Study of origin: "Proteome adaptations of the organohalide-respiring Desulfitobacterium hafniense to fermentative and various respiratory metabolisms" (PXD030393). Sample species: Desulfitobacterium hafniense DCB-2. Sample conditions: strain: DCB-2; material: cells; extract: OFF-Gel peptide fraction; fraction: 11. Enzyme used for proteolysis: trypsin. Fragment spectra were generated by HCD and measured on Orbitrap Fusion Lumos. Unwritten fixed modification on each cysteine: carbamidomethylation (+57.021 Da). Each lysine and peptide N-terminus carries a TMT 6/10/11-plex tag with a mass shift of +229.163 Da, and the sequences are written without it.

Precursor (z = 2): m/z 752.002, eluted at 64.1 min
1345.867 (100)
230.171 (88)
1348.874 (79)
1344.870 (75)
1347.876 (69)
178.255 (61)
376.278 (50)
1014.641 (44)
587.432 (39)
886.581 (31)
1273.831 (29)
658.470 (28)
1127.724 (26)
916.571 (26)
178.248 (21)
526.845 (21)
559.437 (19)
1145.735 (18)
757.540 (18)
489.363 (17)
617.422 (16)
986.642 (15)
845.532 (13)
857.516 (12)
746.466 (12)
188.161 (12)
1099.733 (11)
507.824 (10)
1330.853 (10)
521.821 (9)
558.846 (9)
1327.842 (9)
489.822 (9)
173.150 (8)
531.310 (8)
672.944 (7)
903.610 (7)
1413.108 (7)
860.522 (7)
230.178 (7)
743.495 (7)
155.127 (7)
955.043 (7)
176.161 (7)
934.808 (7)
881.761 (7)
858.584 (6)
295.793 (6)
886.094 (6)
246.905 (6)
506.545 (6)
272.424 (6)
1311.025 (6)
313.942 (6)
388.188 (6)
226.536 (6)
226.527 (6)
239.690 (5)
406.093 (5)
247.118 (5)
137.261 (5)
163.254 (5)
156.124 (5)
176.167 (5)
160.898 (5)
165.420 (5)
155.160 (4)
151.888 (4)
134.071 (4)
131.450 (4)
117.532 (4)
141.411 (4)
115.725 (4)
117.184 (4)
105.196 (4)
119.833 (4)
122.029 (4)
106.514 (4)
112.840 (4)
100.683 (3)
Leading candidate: KAVEQIK
Confidence: 99%
Chemical formula: C60[13C]12H126N13[15N]3O17; Explained intensity: 38%; Cleavages seen: 6 of 6; Protein match: DegV family protein (Dhaf_2816, B8FXC1); Protein's organism: Desulfitobacterium hafniense
Marked peaks:
- 376.28: y1
- 489.36: y2
- 617.42: y3
- 746.47: y4
- 845.53: y5
- 916.57: y6
- 587.43: b1
- 658.47: b2
- 757.54: b3
- 886.58: b4
- 1014.64: b5
- 507.82: b5++
- 1127.72: b6
- 559.44: a1
- 858.58: a4
- 986.64: a5
- 1099.73: a6
- 743.50: precursor-NH3++
- 230.17: cleaved tag